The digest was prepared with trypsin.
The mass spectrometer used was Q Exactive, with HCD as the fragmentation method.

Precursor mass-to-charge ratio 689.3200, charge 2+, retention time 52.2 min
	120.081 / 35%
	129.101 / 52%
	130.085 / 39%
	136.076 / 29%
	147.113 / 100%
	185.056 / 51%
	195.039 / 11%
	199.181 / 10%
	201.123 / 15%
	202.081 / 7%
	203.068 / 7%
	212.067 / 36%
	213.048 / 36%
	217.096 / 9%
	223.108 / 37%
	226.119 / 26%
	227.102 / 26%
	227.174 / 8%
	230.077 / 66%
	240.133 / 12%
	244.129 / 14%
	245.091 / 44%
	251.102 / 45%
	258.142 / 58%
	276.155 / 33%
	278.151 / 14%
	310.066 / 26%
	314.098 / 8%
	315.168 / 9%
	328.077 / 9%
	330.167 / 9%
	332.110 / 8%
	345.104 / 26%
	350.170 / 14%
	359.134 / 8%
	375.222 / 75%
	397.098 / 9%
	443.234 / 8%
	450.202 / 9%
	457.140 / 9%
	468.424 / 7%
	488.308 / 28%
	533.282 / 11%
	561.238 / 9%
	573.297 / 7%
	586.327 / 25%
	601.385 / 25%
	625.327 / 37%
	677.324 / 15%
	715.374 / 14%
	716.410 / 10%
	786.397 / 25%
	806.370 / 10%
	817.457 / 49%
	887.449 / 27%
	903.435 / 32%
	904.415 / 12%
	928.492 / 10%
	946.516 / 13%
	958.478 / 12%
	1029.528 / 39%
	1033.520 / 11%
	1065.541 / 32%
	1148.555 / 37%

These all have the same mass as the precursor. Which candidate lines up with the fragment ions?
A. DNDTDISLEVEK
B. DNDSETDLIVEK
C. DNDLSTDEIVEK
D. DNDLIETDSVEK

Answer: B (DNDSETDLIVEK).

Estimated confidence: 0.99
Explained peaks: 129.101 (y1-H2O); 130.085 (y1-NH3); 147.113 (y1); 199.181 (internal-LI-CO); 202.081 (a2); 212.067 (b2-H2O); 213.048 (b2-NH3); 227.174 (internal-LI); 230.077 (b2); 258.142 (y2-H2O); 276.155 (y2); 314.098 (internal-DSE-H2O); 328.077 (b3-NH3); 330.167 (internal-TDL); 332.110 (internal-DSE); 345.104 (b3); 375.222 (y3); 488.308 (y4); 601.385 (y5); 716.410 (y6); 817.457 (y7); 928.492 (y8-H2O); 946.516 (y8); 1148.555 (y10)